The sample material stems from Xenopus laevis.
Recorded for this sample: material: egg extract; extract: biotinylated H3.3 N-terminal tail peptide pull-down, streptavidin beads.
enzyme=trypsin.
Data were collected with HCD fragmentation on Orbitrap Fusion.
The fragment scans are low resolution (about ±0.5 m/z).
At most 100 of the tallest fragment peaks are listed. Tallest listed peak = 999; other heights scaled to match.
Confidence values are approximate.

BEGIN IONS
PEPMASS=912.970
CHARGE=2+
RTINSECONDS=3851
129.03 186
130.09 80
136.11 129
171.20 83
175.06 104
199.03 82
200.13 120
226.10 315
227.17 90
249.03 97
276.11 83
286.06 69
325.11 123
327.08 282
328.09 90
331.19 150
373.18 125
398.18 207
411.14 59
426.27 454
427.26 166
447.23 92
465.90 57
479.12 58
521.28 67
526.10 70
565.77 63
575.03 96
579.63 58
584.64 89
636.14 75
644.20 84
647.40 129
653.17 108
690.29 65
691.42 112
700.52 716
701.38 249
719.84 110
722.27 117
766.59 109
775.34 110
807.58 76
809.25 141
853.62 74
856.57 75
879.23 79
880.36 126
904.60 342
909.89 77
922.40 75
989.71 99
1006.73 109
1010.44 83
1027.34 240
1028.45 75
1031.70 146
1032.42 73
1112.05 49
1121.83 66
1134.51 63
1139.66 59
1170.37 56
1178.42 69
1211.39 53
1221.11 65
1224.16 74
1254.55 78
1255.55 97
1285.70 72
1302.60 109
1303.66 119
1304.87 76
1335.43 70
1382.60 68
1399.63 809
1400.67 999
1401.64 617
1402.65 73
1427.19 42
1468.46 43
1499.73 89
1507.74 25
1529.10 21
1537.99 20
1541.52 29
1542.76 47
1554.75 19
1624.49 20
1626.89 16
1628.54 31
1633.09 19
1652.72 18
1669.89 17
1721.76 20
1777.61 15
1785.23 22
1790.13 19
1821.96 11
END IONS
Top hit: TPQVPPAQQMLNFPEK
Match probability: 0.99
Next best: none
Modifications: none
Elemental formula: C82H129N21O24S
Matched intensity: 31%
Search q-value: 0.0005
Precursor neutral mass: 1823.925 Da
Stretches of unproven order: T1-P2, P6-A7, Q9-F13, E15-K16
Explained peaks: 129.03 = y1-H2O; 171.20 = a2; 199.03 = b2; 276.11 = y2; 327.08 = b3; 373.18 = y3; 398.18 = a4; 426.27 = b4; 427.26 = b4 iso1; 691.42 = b7; 700.52 = y12++; 1006.73 = y8; 1134.51 = y9; 1285.70 = y11-NH3; 1302.60 = y11; 1382.60 = y12-NH3; 1399.63 = y12